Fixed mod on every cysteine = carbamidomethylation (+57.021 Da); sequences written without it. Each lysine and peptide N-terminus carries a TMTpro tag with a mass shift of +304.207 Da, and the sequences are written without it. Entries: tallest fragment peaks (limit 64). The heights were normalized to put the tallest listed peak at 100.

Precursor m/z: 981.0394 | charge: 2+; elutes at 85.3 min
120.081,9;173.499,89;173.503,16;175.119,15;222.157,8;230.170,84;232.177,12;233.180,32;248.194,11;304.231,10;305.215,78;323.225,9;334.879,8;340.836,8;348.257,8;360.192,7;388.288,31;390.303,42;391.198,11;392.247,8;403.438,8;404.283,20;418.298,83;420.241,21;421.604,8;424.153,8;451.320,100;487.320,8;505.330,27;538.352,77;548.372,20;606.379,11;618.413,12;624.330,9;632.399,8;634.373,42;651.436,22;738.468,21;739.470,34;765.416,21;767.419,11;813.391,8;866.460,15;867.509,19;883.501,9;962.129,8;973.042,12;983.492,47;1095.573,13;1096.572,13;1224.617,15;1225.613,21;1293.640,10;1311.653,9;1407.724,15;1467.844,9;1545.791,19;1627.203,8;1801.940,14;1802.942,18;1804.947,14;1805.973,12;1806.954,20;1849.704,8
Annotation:
* 305.215 = intact tag
* 390.303 = a1
* 418.298 = b1
* 451.320 = y1
* 487.320 = b2-H2O
* 505.330 = b2
* 538.352 = y2
* 606.379 = a3
* 634.373 = b3
* 651.436 = y3
* 738.468 = y4
* 765.416 = b4
* 866.460 = b5
* 867.509 = y5
Peptide matches:
* LSEMTDLESISK - confident, 99%
Modifications: only the fixed ones
Theoretical neutral mass: 1960.0684 Da
Error: -2.1 ppm
Matched intensity: 40%
From protein: ATP-binding cassette, subfamily A (ABC1), member 8a (Abca8a, D3ZCF8)
Neutral mass: 1960.064 Da

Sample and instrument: Organism of origin: Rattus norvegicus. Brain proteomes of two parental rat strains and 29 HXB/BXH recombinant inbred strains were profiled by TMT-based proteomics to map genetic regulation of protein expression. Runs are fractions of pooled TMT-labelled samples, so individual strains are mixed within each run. Protein cleavage by trypsin. Measured on Orbitrap Fusion (HCD).